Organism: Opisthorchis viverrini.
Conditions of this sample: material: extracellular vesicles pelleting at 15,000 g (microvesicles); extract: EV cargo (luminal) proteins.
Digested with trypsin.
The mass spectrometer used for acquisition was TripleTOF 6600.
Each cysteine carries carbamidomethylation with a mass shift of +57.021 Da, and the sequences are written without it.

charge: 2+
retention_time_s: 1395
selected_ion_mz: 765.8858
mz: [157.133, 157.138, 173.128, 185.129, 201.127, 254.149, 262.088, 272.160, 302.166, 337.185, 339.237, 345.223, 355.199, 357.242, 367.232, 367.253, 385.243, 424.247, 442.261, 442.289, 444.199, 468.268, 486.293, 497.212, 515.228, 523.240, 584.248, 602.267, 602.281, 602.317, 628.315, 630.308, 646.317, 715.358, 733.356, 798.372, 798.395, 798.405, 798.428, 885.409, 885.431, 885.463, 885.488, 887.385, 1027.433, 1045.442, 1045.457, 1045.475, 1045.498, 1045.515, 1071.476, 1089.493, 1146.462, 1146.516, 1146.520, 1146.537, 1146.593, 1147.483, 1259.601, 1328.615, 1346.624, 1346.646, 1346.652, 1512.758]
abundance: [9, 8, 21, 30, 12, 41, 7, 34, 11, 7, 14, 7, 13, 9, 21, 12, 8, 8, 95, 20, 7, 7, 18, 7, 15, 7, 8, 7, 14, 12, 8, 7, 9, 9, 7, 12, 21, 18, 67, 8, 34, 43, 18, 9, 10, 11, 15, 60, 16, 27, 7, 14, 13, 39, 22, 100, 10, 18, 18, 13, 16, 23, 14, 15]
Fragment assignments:
y4: 442.261
y7: 798.428
y8: 885.463
y9: 1045.475
y9++: 523.240
y10: 1146.520
y11: 1259.601
y11++: 630.308
y12: 1346.646
b2: 185.129
b3: 272.160
b4: 385.243
b5: 486.293
b6: 646.317
b7: 733.356
b10: 1089.493
y4-H2O: 424.247
y12-H2O: 1328.615
b3-H2O: 254.149
b4-H2O: 367.232
b6-H2O: 628.315
b7-H2O: 715.358
b10-H2O: 1071.476
a2: 157.133
Peptide candidates:
1) ALSITCSPVCPPTK 99%
Modified residues: only the fixed ones
Formula: C65H111N17O21S2
Monoisotopic mass: 1529.7582 Da
Intensity explained: 48%
Cleavages seen: 7 of 13
Precursor neutral mass: 1529.757 Da
Stretches of unproven order: A1-L2, P8-C10, P11-K14